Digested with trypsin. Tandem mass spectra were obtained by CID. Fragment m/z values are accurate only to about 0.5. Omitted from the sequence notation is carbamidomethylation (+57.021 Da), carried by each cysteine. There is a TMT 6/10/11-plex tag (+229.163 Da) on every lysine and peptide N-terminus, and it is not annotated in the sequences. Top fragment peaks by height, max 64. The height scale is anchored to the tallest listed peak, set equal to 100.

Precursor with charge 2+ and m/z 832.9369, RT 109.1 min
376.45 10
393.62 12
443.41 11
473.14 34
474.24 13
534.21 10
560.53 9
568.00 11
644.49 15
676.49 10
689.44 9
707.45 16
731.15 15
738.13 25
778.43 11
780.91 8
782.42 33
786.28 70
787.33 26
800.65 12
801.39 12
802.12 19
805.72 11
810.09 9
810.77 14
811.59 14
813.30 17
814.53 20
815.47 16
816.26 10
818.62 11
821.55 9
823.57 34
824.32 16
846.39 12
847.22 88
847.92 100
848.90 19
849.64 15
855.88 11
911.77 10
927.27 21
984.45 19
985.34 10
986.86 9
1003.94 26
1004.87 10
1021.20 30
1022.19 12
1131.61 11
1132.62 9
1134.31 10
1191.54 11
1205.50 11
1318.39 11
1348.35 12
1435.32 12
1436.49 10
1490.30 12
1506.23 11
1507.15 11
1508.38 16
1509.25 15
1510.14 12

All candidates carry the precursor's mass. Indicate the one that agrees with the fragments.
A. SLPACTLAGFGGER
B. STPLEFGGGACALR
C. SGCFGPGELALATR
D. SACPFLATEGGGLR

(C)

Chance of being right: 0.99
Annotation: [(927.27, "y9"), (984.45, "y10"), (1131.61, "y11"), (1348.35, "y13"), (534.21, "b3"), (738.13, "b5"), (1021.20, "b8"), (1134.31, "b9"), (1205.50, "b10"), (1318.39, "b11"), (813.30, "y8-17"), (823.57, "precursor-18^2"), (985.34, "y10 isotope"), (1022.19, "b8 isotope"), (1132.62, "y11 isotope")]